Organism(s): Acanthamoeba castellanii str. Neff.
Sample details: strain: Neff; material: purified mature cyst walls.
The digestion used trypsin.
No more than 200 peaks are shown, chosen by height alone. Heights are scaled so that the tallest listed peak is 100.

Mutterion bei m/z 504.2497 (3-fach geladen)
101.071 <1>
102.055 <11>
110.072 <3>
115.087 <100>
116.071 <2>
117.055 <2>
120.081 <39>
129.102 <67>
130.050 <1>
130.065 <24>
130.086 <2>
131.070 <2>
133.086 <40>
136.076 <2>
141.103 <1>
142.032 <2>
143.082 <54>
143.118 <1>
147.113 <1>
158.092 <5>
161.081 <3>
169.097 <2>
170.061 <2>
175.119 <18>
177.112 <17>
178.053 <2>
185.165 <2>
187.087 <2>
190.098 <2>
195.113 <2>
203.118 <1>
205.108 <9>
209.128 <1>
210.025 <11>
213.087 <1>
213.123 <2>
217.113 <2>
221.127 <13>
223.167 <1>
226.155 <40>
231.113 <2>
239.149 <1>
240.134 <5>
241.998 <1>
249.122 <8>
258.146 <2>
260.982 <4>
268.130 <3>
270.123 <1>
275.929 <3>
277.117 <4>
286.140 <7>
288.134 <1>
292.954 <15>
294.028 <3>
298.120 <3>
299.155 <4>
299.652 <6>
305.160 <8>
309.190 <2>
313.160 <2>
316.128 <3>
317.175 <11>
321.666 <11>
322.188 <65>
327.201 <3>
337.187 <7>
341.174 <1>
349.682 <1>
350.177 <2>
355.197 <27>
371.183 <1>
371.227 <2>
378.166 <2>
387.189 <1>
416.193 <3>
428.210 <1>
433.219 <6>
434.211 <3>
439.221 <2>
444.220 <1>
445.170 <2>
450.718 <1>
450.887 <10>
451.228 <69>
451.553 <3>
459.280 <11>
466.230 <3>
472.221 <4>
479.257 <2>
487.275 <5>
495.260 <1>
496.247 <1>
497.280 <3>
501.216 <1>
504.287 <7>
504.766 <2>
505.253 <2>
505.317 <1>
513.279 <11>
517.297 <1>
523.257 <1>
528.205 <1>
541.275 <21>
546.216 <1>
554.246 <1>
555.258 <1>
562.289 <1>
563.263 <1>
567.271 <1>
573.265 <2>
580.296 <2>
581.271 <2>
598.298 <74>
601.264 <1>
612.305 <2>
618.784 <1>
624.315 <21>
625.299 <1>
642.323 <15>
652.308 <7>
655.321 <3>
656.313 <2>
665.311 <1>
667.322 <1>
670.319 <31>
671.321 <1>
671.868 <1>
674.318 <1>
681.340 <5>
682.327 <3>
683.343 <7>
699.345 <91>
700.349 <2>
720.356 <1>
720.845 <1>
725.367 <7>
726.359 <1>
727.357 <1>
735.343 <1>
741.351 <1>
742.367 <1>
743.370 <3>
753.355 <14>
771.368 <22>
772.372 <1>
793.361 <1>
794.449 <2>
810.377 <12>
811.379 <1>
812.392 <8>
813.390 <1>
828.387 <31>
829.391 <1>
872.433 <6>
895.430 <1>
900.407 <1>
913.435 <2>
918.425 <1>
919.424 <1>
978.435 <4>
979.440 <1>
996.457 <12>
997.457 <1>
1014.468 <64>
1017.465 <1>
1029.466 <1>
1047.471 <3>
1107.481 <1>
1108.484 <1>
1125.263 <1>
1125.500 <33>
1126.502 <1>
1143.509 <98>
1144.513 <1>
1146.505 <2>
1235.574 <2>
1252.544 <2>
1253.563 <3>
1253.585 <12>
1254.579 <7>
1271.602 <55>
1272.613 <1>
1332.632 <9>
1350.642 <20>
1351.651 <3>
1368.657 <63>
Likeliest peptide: AAPKEWETFEFR (confidence 99%)
Modifications: none | Calculated mass: 1509.7252 Da | Mass error: +1.3 ppm | Order not shown by the fragments: none
Fragment matches: 102.055 is imm E, 115.087 is a2, 120.081 is imm F, 141.103 is int AP-CO, 143.082 is b2, 158.092 is y1-NH3, 169.097 is int AP, 175.119 is y1, 217.113 is y3-H2O^2+, 221.127 is int TF-CO, 226.155 is int PK, 231.113 is int TF-H2O, 240.134 is b3, 249.122 is int TF, 258.146 is int KE, 277.117 is int FE, 288.134 is int EW-CO, 298.120 is int EW-H2O, 299.652 is y4^2+, 305.160 is y2-NH3, 316.128 is int EW, 322.188 is y2, 337.187 is int PKE-H2O, 341.174 is y5-H2O^2+, 350.177 is y5^2+, 355.197 is int PKE, 378.166 is int ETF, 433.219 is y3-H2O, 444.220 is int KEW, 445.170 is int EWE, 451.228 is y3, 479.257 is b5-H2O, 541.275 is int PKEW, 546.216 is int EWET, 573.265 is int KEWE, 581.271 is y4-NH3, 598.298 is y4, 670.319 is int PKEWE, 671.321 is int PKEWE M+1, 681.340 is y5-H2O, 699.345 is y5, 700.349 is y5 M+1, 720.356 is y11^2+, 771.368 is int PKEWET, 772.372 is int PKEWET M+1, 810.377 is y6-H2O, 811.379 is y6-H2O M+1, 812.392 is b7, 813.390 is b7 M+1, 828.387 is y6, 829.391 is y6 M+1, 895.430 is b8-H2O, 913.435 is b8, 996.457 is y7-H2O, 997.457 is y7-H2O M+1, 1014.468 is y7, 1125.500 is y8-H2O, 1126.502 is y8-H2O M+1, 1143.509 is y8, 1144.513 is y8 M+1, 1253.585 is y9-H2O, 1254.579 is y9-H2O M+1, 1271.602 is y9, 1272.613 is y9 M+1, 1350.642 is y10-H2O, 1351.651 is y10-H2O M+1, 1368.657 is y10